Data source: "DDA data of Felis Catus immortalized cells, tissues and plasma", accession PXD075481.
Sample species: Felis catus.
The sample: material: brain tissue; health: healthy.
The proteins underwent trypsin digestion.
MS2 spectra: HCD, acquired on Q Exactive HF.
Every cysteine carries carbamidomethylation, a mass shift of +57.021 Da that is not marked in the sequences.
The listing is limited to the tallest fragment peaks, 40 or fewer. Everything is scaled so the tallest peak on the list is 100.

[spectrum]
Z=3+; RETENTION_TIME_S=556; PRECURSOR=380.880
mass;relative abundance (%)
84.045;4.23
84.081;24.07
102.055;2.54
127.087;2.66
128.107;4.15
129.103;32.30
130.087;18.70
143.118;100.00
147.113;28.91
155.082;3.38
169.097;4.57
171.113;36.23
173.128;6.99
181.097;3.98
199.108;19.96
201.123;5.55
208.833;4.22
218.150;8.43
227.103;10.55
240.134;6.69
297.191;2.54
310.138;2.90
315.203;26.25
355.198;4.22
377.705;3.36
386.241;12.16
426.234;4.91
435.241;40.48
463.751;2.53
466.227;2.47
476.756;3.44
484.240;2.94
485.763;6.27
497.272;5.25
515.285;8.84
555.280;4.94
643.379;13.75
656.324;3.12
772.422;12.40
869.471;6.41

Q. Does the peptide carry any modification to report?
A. The answer is no.

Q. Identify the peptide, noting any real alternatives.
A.
1) AVTPEKEAPAK (99%)

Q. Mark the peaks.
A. 143.118 (a2), 435.241 (y8++), 171.113 (b2), 129.103 (y1-H2O), 147.113 (y1), 315.203 (y3), 84.081 (immonium K-NH3), 199.108 (internal TP), 130.087 (y1-NH3), 643.379 (y6), 772.422 (y7), 386.241 (y4), 227.103 (internal PE), 515.285 (y5), 218.150 (y2), 240.134 (internal APA), 869.471 (y8), 485.763 (y9++), 201.123 (y2-NH3), 497.272 (y5-H2O), 555.280 (internal PEKEA), 426.234 (y8-H2O++), 169.097 (internal AP), 84.045 (immonium E-H2O), 355.198 (internal PEK), 181.097 (internal TP-H2O), 476.756 (y9-H2O++), 377.705 (y7-H2O++), 484.240 (internal PEKE), 102.055 (immonium E), 297.191 (y3-H2O)